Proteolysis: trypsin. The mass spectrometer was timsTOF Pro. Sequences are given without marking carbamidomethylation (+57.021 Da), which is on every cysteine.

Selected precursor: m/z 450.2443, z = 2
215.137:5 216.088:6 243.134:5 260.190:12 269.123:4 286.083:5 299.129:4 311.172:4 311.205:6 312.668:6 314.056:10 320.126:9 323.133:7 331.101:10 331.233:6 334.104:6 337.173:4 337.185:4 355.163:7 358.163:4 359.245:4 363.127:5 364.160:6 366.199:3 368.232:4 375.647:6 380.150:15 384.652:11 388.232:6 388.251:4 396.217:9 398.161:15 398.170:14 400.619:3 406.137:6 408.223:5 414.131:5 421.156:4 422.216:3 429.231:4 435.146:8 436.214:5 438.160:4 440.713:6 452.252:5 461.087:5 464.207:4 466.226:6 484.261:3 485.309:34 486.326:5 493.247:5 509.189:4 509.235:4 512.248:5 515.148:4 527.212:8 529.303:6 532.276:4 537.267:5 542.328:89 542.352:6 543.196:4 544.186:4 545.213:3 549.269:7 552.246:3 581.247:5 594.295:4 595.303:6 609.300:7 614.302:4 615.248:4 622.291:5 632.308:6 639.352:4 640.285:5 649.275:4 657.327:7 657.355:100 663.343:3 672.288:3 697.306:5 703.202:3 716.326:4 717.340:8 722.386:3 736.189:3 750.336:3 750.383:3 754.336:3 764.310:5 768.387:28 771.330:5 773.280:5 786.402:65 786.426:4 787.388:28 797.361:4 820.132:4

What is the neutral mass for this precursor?
The calculation (m/z − 1.00728) × 2 returns 898.474 Da.

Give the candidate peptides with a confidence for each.
IEDGPGALK (prob. 99%)

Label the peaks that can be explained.
331.23 → y3 +ALK
388.25 → y4 +G
485.31 → y5 +P
542.33 → y6 +G
657.36 → y7 +D
786.40 → y8 +E
243.13 → b2 +IE
358.16 → b3 +D
640.29 → b7
639.35 → y7-H2O
768.39 → y8-H2O
622.29 → b7-H2O
215.14 → a2

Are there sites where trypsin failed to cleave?
The peptide contains none.

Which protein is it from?
4-hydroxybenzoate octaprenyltransferase (ubiA, A0A0H3CBU3), residues 280 to 288.

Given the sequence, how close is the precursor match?
The calculated m/z equals 450.2453; accordingly, the error equals -2.2 ppm.